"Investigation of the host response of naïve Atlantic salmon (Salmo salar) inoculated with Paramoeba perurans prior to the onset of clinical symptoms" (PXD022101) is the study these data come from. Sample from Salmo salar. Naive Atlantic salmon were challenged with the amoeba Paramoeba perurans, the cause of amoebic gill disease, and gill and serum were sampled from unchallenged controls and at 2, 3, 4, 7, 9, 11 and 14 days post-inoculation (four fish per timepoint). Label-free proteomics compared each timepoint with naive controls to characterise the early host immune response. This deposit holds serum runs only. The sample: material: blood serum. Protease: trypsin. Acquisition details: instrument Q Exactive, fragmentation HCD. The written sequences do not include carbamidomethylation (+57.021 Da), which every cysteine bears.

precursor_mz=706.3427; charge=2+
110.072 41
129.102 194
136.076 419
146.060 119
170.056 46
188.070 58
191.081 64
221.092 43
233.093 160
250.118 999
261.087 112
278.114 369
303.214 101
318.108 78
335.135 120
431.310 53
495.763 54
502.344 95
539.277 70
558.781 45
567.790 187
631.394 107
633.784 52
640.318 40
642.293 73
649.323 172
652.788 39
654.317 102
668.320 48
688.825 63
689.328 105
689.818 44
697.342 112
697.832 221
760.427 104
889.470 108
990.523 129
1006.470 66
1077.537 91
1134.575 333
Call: NYGSTEEEAKRK (firm, 99%)
Mods: none | Calculated mass: 1410.6739 Da | Matched intensity: 78% | Bonds covered: 10 of 11 | Protein match: Cystein proteinase inhibitor protein salarin (salarin, Q70SU8) | Residues: 207-218 | Species: Salmo salar | Stretches of unproven order: R11-K12
What each peak is: 129.102: y1-H2O, 136.076: immonium Y, 221.092: internal YG, 250.118: a2, 261.087: b2-NH3, 278.114: b2, 303.214: y2, 318.108: b3-NH3, 335.135: b3, 431.310: y3, 495.763: y8++, 502.344: y4, 539.277: y9++, 558.781: y10-H2O++, 567.790: y10++, 631.394: y5, 640.318: y11-H2O++, 649.323: y11++, 697.342: p-H2O++, 697.832: p-NH3++, 760.427: y6, 889.470: y7, 990.523: y8, 1134.575: y10